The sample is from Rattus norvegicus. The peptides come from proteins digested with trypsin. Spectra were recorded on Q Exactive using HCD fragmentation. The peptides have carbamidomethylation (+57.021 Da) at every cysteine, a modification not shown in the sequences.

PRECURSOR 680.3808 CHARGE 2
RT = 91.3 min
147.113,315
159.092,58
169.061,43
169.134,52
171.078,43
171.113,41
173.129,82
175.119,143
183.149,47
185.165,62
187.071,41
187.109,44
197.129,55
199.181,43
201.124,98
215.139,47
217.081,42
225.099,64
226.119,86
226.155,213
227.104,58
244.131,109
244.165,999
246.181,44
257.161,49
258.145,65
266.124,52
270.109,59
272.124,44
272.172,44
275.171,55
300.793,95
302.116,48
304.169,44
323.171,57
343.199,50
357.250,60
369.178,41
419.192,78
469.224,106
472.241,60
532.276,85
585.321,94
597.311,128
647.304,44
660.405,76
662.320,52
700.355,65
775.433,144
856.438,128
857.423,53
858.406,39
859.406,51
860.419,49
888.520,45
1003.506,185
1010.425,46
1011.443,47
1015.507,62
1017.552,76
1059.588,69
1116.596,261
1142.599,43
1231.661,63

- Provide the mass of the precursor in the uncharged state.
  1358.747 Da, calculated as (m/z − 1.00728) × 2.

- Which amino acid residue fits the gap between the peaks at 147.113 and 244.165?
  Observed difference: 97.052. Matching residue: proline (P). Residue mass: 97.053.

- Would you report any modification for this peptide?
  Yes. Modification entry: deamidation on N6.

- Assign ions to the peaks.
    147.113 y1
  244.165 y2
  357.250 y3
  660.405 y6
  775.433 y7
  888.520 y8
  1017.552 y9
  1231.661 y11
  244.131 b2
  343.199 b3
  472.241 b4
  585.321 b5
  700.355 b6
  856.438 b8
  1003.506 b9
  1116.596 b10
  226.155 y2-H2O
  226.119 b2-H2O
  227.104 b2-NH3
  272.124 internal-N(deam)GV
  419.192 internal-N(deam)GVF

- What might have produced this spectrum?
  KDVEIN(deam)GVFIPK, probability 0.99

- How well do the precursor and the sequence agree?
  The expected m/z is 680.3796, making the error +1.8 ppm.